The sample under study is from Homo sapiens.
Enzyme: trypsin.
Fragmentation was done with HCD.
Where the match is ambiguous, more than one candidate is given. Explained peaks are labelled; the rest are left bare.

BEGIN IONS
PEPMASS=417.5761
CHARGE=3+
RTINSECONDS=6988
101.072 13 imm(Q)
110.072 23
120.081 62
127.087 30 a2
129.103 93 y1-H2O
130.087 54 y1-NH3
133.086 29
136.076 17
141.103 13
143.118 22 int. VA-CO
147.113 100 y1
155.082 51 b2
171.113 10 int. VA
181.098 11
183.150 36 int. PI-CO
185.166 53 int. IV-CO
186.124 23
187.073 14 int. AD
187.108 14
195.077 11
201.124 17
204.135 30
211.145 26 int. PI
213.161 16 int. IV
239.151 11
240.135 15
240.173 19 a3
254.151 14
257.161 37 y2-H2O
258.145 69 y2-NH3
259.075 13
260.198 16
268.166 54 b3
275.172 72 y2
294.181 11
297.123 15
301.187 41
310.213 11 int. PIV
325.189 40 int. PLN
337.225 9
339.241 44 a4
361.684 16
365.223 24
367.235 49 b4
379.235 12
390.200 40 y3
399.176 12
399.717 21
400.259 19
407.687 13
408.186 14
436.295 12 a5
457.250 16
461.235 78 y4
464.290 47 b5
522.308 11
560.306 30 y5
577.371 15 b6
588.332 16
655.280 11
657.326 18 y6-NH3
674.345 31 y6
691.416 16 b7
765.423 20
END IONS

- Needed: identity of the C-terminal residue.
  It is lysine (K).

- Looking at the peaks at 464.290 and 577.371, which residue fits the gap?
  The peaks are 113.081 apart, matching leucine or isoleucine (L/I) with residue mass 113.084.

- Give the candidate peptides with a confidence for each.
  GPIVPLNVADQK
Reliability: near certain, 99%
Other possibilities: none close

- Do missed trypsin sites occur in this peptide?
  Missed sites: 0.

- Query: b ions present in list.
  b2, b3, b4, b5, b6 and b7.

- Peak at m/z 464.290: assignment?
  Ion b5 is the peak at m/z 464.290: the first 5 residues (GPIVP), charge 1+.